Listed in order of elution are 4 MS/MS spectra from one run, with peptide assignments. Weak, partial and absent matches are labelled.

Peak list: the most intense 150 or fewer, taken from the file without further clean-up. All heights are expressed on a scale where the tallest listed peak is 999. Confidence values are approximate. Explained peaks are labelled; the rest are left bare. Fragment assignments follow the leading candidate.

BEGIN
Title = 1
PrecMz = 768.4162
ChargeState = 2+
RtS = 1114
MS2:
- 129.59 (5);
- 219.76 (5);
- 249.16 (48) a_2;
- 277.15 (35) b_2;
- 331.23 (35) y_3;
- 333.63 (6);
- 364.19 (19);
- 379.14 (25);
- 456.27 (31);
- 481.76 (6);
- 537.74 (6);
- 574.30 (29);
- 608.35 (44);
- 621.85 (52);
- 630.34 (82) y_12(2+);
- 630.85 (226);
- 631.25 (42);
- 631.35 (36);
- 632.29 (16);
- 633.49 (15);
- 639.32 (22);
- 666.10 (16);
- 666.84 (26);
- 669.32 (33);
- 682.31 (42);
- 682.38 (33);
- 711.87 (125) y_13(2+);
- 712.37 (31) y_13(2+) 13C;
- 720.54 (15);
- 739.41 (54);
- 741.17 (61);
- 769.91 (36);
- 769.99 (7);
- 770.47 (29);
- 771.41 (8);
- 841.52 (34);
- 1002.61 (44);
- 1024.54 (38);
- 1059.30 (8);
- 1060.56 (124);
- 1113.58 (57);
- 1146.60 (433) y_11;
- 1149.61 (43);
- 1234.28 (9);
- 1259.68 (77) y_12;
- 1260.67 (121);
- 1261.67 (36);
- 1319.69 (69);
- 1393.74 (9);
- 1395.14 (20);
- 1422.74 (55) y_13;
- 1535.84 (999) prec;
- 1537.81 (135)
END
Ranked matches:
#1 IYISGM[+15.9949]AP[+15.9949]RPSLAK (confidence 0.20)
#2 IYISGM[+15.9949]APRP[+15.9949]SLAK (confidence 0.20)
The fragments leave the site open.

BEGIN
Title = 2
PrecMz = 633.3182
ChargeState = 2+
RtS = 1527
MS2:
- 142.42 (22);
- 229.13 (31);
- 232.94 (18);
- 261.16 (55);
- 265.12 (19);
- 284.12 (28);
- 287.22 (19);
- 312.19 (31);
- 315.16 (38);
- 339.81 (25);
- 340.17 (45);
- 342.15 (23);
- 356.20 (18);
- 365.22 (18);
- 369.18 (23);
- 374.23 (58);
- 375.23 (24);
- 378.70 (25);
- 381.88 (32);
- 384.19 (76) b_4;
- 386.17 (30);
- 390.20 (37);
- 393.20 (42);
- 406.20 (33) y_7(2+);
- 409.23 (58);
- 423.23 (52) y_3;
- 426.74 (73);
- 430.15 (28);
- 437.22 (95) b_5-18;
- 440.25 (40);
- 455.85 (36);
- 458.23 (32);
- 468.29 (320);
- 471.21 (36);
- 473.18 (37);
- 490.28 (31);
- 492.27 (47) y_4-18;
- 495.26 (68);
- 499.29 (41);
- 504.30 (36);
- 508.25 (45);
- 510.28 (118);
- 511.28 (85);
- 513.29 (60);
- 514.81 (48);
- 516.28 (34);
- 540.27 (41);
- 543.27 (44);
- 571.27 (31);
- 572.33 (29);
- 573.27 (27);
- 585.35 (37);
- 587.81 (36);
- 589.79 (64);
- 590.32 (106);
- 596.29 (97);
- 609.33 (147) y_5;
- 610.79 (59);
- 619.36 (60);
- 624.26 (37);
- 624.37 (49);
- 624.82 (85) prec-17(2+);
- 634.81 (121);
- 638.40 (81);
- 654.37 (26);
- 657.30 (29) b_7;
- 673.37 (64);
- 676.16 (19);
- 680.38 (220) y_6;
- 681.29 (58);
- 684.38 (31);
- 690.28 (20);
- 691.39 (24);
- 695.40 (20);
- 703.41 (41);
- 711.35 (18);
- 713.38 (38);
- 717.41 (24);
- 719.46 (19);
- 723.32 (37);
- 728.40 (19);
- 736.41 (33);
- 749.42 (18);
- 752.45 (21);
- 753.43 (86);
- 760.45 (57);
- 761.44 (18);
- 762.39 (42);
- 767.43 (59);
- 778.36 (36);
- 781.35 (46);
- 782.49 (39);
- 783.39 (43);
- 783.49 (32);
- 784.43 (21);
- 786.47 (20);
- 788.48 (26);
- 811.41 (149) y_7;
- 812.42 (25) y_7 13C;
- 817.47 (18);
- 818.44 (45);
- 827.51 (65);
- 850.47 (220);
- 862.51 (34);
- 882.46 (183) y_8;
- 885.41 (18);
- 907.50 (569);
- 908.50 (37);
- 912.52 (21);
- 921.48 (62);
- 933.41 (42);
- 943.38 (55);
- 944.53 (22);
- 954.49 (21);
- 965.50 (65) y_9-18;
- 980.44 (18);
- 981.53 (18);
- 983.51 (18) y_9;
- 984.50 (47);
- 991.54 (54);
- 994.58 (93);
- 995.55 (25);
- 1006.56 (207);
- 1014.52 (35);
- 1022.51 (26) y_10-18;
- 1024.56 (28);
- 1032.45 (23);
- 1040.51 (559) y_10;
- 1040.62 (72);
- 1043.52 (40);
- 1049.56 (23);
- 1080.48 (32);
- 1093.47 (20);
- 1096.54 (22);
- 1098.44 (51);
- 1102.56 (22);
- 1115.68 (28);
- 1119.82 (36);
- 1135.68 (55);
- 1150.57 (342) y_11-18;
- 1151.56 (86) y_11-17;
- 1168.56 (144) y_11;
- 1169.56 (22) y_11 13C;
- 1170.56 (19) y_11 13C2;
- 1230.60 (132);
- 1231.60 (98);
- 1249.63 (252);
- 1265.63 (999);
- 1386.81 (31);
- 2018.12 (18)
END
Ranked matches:
#1 PQGTAMAVSTFR (confidence 0.99)

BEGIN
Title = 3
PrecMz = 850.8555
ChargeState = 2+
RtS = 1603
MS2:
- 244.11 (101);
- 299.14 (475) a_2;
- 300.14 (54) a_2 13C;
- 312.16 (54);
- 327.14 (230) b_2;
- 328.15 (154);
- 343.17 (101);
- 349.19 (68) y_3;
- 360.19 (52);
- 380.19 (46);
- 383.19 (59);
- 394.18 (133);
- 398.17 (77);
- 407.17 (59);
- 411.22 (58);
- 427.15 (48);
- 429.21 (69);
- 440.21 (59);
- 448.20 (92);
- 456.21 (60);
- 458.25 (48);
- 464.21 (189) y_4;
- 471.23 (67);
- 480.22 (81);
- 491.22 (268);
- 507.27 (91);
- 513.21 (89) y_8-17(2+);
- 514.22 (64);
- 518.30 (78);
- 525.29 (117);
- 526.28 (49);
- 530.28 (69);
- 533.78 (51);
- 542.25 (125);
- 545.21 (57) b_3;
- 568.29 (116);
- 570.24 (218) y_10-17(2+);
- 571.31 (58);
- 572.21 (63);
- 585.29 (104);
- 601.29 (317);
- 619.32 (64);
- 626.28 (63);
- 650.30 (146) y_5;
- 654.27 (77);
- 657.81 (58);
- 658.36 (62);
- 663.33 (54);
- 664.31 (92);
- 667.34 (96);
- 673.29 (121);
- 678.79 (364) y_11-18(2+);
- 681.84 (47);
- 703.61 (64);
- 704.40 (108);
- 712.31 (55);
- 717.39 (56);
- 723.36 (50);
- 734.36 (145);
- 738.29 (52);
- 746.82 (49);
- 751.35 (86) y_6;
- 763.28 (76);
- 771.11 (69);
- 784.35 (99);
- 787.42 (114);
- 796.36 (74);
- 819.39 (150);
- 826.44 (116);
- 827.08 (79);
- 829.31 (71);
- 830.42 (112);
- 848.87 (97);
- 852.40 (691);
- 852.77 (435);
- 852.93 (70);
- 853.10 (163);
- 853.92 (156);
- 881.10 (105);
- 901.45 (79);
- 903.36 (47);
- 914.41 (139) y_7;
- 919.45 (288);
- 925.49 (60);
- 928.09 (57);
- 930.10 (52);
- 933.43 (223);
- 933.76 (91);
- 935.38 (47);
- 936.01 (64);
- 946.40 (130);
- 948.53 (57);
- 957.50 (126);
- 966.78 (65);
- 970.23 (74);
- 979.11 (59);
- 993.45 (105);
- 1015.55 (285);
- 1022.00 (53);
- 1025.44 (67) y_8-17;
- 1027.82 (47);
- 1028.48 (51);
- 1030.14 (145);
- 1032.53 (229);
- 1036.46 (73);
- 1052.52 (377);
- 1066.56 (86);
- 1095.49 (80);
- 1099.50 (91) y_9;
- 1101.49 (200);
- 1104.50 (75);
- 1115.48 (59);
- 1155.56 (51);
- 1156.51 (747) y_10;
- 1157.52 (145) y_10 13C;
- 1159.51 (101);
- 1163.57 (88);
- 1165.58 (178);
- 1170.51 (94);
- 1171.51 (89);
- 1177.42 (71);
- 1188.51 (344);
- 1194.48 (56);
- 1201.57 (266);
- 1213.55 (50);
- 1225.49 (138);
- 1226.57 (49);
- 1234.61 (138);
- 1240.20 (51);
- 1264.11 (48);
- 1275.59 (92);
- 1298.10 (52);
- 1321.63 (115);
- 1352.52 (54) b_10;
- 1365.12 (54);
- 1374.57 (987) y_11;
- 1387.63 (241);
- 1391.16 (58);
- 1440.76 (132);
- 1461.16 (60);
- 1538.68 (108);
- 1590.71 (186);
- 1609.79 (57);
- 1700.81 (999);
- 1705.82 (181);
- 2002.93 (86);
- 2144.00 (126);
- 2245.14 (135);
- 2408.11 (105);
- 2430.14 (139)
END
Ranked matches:
#1 YYW[+31.9898]GGQYTWDMAK (confidence 0.80)

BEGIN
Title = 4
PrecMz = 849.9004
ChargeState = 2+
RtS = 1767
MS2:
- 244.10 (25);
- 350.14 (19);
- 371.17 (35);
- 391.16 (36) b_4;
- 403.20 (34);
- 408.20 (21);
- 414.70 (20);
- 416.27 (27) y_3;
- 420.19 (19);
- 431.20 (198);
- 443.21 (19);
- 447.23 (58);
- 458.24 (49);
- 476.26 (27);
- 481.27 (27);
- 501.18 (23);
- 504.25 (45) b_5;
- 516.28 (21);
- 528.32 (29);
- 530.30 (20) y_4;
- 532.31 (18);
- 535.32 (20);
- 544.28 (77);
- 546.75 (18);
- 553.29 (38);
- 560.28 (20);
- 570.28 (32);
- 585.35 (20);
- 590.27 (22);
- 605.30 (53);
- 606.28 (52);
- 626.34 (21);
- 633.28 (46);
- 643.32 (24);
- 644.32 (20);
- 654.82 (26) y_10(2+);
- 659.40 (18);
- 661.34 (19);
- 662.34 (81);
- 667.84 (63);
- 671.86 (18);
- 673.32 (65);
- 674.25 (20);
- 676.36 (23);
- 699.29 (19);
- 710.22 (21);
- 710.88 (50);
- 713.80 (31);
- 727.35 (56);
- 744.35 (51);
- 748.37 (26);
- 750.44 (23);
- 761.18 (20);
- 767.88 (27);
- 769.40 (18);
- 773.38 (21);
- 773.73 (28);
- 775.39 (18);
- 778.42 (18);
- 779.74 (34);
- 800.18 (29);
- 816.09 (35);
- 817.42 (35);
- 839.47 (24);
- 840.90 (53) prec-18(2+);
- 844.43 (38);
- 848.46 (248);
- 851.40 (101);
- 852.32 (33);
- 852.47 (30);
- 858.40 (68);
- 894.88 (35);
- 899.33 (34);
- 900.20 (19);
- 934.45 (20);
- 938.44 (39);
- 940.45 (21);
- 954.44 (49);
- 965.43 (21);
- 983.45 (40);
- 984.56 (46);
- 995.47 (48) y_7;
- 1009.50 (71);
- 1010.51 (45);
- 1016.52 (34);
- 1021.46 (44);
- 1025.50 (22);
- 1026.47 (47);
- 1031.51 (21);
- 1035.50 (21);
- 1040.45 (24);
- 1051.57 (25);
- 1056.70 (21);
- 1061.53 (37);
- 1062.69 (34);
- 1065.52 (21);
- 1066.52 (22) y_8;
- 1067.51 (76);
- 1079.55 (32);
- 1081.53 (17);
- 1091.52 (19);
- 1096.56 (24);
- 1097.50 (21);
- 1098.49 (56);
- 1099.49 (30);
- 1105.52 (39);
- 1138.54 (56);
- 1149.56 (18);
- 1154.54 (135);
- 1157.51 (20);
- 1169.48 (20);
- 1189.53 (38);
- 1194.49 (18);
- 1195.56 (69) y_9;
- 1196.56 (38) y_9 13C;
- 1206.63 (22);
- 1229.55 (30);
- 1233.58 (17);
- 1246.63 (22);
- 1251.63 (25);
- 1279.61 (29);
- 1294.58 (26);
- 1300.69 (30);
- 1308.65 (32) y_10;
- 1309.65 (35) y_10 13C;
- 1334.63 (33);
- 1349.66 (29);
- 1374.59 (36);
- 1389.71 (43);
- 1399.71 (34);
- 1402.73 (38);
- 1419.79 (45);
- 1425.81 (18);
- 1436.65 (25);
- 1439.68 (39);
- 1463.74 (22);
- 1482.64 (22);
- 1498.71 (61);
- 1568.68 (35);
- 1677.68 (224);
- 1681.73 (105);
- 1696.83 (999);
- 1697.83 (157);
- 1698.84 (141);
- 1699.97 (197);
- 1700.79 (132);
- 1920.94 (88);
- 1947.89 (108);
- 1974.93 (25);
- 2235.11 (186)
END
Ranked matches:
#1 AGDFLEANYM[+57.0215]NLQR (confidence 0.40)

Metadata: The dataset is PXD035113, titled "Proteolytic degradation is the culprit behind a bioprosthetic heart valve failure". The sample comes from Homo sapiens. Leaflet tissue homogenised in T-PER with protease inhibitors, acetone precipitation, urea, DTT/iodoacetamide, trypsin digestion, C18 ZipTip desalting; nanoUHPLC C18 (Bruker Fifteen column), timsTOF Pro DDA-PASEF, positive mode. The digestion used trypsin.